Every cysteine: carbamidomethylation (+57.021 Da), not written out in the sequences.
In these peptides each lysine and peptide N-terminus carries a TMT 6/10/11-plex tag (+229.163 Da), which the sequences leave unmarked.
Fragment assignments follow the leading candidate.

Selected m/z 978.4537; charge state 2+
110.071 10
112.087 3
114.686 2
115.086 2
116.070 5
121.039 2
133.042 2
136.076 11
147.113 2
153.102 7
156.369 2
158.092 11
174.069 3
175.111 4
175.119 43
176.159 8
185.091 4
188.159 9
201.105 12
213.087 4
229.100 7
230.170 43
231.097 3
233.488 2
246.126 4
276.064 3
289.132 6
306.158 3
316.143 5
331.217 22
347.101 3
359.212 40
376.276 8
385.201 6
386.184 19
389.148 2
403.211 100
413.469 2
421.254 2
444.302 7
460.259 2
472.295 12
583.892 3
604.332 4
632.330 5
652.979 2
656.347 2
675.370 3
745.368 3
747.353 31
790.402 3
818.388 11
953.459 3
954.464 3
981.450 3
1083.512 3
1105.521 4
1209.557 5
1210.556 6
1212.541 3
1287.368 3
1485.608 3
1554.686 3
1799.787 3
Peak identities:
y1 +R	175.119
y2 +M	306.158
y3 +P	403.211
y6 +LND	745.368
y10	1209.557
b1 +E	359.212
b2 +I	472.295
b3 +C	632.330
b4 +N[Deamidated]	747.353
b5 +A	818.388
b6 +Y	981.450
y1-NH3	158.092
y2-NH3	289.132
y3-H2O	385.201
y3-NH3	386.184
a1	331.217
a2	444.302
a3	604.332
a6	953.459
int(DP-CO)	185.091
int(PM-CO)	201.105
int(DP)	213.087
int(PM)	229.100
int(TE)	231.097
int(CN[Deamidated])	276.064
int(CN[Deamidated]A)	347.101
int(ICN[Deamidated])	389.148
immonium R-NH3	112.087
immonium C(cam)	133.042
immonium Y	136.076
cleaved tag	230.170
a6+i	954.464
y10+i	1210.556
Putative IDs:
1) EICN[Deamidated]AYTELNDPMR [confident, 99%]
Modified residues: deamidation on N4 | Bond coverage: 10 of 13 | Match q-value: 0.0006 | From protein: Lysine--tRNA ligase (KARS1, Q15046) | Measured neutral mass: 1954.893 Da | Order not shown by the fragments: T7-E8, L9-D11

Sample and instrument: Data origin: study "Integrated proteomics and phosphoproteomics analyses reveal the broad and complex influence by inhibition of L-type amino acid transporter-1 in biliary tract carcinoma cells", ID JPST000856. The specimen is from Homo sapiens. Cells treated with JPH203 for 1 day; proteins digested, TMT-labelled, phosphopeptides enriched by immobilized metal affinity chromatography (IMAC) or whole proteome analysed; fractionated; LC-MS/MS on Q Exactive with MS2-based TMT quantitation. Recorded for this sample: strain: KKU-100; material: biliary tract cancer cells; extract: whole proteome. Proteins were subjected to digestion with trypsin. The measurements were made on Q Exactive.